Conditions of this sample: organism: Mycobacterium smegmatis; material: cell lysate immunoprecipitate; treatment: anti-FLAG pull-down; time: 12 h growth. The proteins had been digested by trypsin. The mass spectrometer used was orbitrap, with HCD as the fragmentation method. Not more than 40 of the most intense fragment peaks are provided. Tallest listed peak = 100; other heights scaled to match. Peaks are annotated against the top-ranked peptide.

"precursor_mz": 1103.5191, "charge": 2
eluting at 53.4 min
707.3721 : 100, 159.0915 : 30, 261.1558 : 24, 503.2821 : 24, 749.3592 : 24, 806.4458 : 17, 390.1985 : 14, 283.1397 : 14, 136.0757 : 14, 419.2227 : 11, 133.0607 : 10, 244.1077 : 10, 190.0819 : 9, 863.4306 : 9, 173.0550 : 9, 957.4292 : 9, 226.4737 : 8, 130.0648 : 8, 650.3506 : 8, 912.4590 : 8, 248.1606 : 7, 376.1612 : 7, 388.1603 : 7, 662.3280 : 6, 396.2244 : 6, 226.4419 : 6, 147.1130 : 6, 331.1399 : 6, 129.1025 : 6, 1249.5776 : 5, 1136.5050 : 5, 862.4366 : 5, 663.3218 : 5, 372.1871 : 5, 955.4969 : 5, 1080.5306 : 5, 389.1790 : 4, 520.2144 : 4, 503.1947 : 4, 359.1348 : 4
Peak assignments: y1-H2O at 129.1025, imm(Y) at 136.0757, y1 at 147.1130, y3 at 261.1558, int. PGQ at 283.1397, y4-H2O at 372.1871, y4 at 390.1985, int. PGQI at 396.2244, y5 at 503.2821, y6 at 650.3506, y7 at 707.3721
Peptide matches:
- SYPGQITSNMFC(+57.02)LGFLEGGK - 90%
Modified residues: carbamidomethylation on C12
Molecular formula: C98H148N24O30S2
Mass error: +0.1 ppm
Explained intensity: 47%